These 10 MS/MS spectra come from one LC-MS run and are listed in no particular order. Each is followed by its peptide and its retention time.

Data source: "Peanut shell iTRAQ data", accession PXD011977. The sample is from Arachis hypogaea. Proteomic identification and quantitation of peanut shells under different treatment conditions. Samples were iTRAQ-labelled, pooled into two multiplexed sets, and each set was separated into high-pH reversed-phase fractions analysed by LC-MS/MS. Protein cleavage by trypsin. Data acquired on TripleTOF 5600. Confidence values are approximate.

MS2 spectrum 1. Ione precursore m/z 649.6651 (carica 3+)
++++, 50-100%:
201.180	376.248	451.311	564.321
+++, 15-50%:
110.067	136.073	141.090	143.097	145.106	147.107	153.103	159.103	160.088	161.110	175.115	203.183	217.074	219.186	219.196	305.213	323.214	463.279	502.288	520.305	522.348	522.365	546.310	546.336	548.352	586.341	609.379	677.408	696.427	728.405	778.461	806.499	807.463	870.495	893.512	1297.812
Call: (itraq8)-ASTLESEDNSSAK(itraq8) (very strong, 99%)
Assignments:
m/z 451.311: y1
m/z 522.348: y2
m/z 609.379: y3
m/z 696.427: y4
m/z 376.248: b1
m/z 463.279: b2
m/z 564.321: b3
m/z 677.408: b4
m/z 546.310: b3-H2O
Retention time: 7.2 min

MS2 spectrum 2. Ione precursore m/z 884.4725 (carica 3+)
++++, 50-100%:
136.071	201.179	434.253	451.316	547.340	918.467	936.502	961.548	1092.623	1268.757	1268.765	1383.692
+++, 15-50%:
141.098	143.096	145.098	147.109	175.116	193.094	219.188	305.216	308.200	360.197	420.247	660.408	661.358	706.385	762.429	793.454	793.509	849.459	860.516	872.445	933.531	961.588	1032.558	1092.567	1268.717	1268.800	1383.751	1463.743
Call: (itraq8)-EINTSSVGYQPPLPADQVK(itraq8) (very strong, 99%)
Assignments:
m/z 451.316: y1
m/z 961.548: y6
m/z 1268.757: y9
m/z 434.253: b1
m/z 547.340: b2
m/z 762.429: b4
m/z 849.459: b5
m/z 936.502: b6
m/z 1092.567: b8
m/z 1383.692: b10
m/z 918.467: b6-H2O
m/z 1463.743: b11-NH3
Retention time: 23.1 min

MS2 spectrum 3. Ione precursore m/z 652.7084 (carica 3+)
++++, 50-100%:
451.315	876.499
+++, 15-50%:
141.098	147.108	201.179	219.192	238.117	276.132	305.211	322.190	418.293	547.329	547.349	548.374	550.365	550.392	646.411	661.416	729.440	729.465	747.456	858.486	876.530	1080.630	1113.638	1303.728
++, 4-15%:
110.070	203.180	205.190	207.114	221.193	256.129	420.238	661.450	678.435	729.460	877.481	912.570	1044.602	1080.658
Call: (itraq8)-IEVTEPASFQVK(itraq8) (very strong, 99%)
Assignments:
m/z 451.315: y1
m/z 550.392: y2
m/z 678.435: y3
m/z 1080.630: y7
m/z 418.293: b1
m/z 547.349: b2
m/z 646.411: b3
m/z 747.456: b4
m/z 876.499: b5
m/z 1044.602: b7
m/z 661.416: y3-NH3
m/z 729.440: b4-H2O
m/z 858.486: b5-H2O
m/z 238.117: int. PAS-H2O
m/z 256.129: int. PAS
m/z 305.211: intact tag
Retention time: 25.7 min

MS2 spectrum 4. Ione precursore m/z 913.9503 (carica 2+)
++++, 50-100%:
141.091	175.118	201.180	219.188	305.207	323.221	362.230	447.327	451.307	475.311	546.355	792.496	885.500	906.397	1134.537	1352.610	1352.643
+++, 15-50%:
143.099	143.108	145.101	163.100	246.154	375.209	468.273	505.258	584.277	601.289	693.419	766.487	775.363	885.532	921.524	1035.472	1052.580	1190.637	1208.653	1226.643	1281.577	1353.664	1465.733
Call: (itraq8)-GLAFVEMSSPEEAR (very strong, 99%)
Assignments:
m/z 175.118: y1
m/z 246.154: y2
m/z 601.289: y5
m/z 775.363: y7
m/z 906.397: y8
m/z 1281.577: y11
m/z 1352.610: y12
m/z 362.230: b1
m/z 475.311: b2
m/z 546.355: b3
m/z 693.419: b4
m/z 792.496: b5
m/z 921.524: b6
m/z 1052.580: b7
m/z 1226.643: b9
m/z 584.277: y5-NH3
m/z 1208.653: b9-H2O
m/z 447.327: a2
Retention time: 31.0 min

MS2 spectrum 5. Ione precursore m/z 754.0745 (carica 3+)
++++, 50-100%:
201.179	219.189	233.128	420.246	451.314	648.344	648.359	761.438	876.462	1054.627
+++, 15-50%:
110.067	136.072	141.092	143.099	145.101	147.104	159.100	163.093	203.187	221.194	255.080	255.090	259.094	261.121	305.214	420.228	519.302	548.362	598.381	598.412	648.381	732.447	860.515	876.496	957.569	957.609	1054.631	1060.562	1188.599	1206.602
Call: (itraq8)-DVEIDTTQPPYVFK(itraq8) (very strong, 99%)
Assignments:
m/z 451.314: y1
m/z 598.381: y2
m/z 860.515: y4
m/z 957.569: y5
m/z 1054.627: y6
m/z 420.246: b1
m/z 519.302: b2
m/z 648.344: b3
m/z 761.438: b4
m/z 876.462: b5
m/z 1206.602: b8
m/z 1060.562: b7-H2O
m/z 1188.599: b8-H2O
m/z 233.128: int. PY-CO
m/z 261.121: int. PY
m/z 305.214: intact tag
Retention time: 30.4 min

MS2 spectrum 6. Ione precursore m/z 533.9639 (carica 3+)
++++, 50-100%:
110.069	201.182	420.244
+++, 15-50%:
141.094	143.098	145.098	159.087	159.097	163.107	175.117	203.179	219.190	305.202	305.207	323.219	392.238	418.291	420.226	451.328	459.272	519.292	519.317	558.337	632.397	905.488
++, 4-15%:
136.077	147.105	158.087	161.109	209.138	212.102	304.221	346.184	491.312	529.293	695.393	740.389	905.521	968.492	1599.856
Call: (itraq8)-DVLSGEHVLGNR (very strong, 99%)
Assignments:
m/z 175.117: y1
m/z 346.184: y3
m/z 459.272: y4
m/z 558.337: y5
m/z 695.393: y6
m/z 968.492: y9
m/z 420.244: b1
m/z 519.317: b2
m/z 632.397: b3
m/z 905.488: b6
m/z 392.238: a1
m/z 491.312: a2
m/z 110.069: imm H
Retention time: 12.8 min

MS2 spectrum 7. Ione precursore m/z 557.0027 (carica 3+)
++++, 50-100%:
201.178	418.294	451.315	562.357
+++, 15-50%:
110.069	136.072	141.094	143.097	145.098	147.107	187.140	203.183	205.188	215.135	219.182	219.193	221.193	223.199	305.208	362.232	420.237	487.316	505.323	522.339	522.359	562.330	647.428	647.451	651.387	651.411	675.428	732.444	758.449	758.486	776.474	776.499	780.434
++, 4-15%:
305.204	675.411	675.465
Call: (itraq8)-ISGLTLEEAK(itraq8) (very strong, 99%)
Assignments:
m/z 451.315: y1
m/z 522.359: y2
m/z 651.387: y3
m/z 780.434: y4
m/z 418.294: b1
m/z 505.323: b2
m/z 675.428: b4
m/z 776.474: b5
m/z 487.316: b2-H2O
m/z 305.208: intact tag
Retention time: 24.3 min

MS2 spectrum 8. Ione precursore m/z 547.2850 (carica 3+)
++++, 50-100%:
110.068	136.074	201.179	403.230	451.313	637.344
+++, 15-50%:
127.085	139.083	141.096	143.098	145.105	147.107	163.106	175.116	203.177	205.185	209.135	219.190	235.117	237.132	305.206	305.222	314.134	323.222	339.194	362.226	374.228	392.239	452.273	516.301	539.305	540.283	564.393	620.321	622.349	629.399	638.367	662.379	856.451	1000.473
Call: (itraq8)-SFTSEFPHVER (very strong, 99%)
Assignments:
m/z 175.116: y1
m/z 403.230: y3
m/z 540.283: y4
m/z 637.344: y5
m/z 1000.473: y8
m/z 392.239: b1
m/z 539.305: b2
m/z 856.451: b5
m/z 620.321: y5-NH3
m/z 622.349: b3-H2O
m/z 110.068: imm H
Retention time: 19.0 min

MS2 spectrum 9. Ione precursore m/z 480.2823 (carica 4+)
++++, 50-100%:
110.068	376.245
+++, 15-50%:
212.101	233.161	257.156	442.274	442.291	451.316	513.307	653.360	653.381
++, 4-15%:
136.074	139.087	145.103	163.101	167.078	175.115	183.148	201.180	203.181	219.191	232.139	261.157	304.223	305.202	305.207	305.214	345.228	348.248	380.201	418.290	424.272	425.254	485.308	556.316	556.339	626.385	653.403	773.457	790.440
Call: (itraq8)-AHIFLLEHPNPIGR (very strong, 99%)
Assignments:
m/z 175.115: y1
m/z 232.139: y2
m/z 345.228: y3
m/z 442.274: y4
m/z 556.316: y5
m/z 653.381: y6
m/z 790.440: y7
m/z 376.245: b1
m/z 513.307: b2
m/z 257.156: b2(2+)
m/z 626.385: b3
m/z 773.457: b4
m/z 425.254: y4-NH3
m/z 348.248: a1
m/z 485.308: a2
m/z 110.068: imm H
Retention time: 23.0 min

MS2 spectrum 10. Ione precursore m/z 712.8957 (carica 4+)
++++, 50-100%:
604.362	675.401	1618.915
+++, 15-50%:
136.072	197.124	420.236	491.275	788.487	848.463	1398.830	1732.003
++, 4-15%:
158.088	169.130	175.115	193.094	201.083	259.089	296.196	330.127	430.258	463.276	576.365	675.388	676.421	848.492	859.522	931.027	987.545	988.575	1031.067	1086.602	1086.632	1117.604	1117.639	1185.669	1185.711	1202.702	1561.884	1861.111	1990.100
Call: (itraq8)-DALAIAEEIGYPVVVRPSYVLGGR (very strong, 99%)
Assignments:
m/z 848.463: y8
m/z 1202.702: y11
m/z 1398.830: y13
m/z 1561.884: y14
m/z 1618.915: y15
m/z 1732.003: y16
m/z 931.027: y17(2+)
m/z 1990.100: y18
m/z 1031.067: y19(2+)
m/z 420.236: b1
m/z 491.275: b2
m/z 604.362: b3
m/z 675.401: b4
m/z 788.487: b5
m/z 859.522: b6
m/z 988.575: b7
m/z 1117.604: b8
m/z 987.545: y9-NH3
m/z 1086.602: y10-NH3
m/z 1185.669: y11-NH3
m/z 463.276: a2
m/z 576.365: a3
m/z 296.196: int. PVV
Retention time: 53.6 min